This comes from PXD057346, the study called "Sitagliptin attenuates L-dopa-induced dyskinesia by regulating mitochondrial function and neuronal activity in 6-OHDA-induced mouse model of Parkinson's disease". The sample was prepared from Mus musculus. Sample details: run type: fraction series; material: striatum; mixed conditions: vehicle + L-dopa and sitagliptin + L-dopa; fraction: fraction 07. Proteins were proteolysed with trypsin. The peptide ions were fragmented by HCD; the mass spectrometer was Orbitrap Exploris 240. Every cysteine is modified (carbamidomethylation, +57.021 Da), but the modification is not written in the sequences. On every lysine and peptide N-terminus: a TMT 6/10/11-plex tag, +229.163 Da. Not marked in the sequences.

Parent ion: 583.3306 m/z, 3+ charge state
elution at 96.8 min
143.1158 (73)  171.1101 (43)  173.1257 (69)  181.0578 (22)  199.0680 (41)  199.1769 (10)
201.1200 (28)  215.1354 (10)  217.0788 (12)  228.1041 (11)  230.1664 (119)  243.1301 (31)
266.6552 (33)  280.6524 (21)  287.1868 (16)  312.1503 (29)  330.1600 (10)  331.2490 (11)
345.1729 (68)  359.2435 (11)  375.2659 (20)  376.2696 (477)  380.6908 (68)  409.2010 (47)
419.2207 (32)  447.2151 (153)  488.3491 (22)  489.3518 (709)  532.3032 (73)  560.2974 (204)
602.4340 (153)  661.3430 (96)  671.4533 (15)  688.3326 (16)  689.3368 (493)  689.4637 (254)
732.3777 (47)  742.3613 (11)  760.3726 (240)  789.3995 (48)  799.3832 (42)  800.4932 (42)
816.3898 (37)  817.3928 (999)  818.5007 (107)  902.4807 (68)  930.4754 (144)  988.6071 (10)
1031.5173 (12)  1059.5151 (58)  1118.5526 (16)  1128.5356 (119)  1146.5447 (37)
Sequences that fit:
- GCLEAGLESLLK (0.99)
Mods: only the fixed ones | Calculated mass: 1746.9956 Da | Precursor mass error: -14.6 ppm | Share of listed intensity explained: 93% | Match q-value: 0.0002 | Measured neutral mass: 1746.970 Da | Residues the ladder does not order: none
Peak assignments:
m/z 817.39: b6
m/z 489.35: y2
m/z 689.34: b4
m/z 376.27: y1
m/z 689.46: y4
m/z 760.37: b5
m/z 560.30: b3
m/z 447.22: b2
m/z 602.43: y3
m/z 930.48: b7
m/z 1128.54: b9-H2O
m/z 230.17: cleaved tag
m/z 818.50: y5
m/z 661.34: a4
m/z 143.12: int GL-CO
m/z 532.30: a3
m/z 173.13: int SL-CO
m/z 902.48: a7
m/z 1059.52: b8
m/z 789.40: a6
m/z 732.38: a5
m/z 171.11: int GL
m/z 800.49: y5-H2O
m/z 799.38: b6-H2O
m/z 199.07: int ES-H2O
m/z 1146.54: b9
m/z 419.22: a2
m/z 243.13: int LE
m/z 312.15: int LES-H2O
m/z 201.12: int SL
m/z 287.19: b1
m/z 1118.55: a9
m/z 671.45: y4-H2O
m/z 1031.52: a8
m/z 217.08: int ES
m/z 359.24: y1-NH3
m/z 742.36: b5-H2O
m/z 330.16: int LES
m/z 988.61: y7
m/z 215.14: int LE-CO